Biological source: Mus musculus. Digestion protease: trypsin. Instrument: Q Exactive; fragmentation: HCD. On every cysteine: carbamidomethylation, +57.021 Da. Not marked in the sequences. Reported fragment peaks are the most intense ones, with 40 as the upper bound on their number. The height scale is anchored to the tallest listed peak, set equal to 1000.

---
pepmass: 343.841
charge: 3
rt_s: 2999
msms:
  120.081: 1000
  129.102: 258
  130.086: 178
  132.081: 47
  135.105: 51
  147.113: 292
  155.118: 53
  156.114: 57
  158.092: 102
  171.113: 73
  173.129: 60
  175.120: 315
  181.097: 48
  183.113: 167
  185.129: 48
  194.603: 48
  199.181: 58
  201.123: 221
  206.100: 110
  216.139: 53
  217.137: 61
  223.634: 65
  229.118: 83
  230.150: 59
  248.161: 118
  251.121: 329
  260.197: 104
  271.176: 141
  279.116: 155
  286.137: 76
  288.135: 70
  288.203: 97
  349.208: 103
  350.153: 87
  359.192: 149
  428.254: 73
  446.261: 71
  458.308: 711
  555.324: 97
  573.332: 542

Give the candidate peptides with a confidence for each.
1) MFASFPTTK	0.99

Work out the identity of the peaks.
y1 at 147.113; y2 at 248.161; y3 at 349.208; y4 at 446.261; y4++ at 223.634; b2 at 279.116; b3 at 350.153; y1-H2O at 129.102; y1-NH3 at 130.086; y2-H2O at 230.150; y4-H2O at 428.254; a2 at 251.121; imm(F) at 120.081

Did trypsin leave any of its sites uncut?
No site was missed.

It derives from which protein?
Hemoglobin subunit alpha (Hba, P01942), residues 33 to 41; it is shared, with other genes numbering 8.

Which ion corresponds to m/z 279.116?
That's b2 at m/z 279.116, in other words the first 2 residues (MF), charge 1+.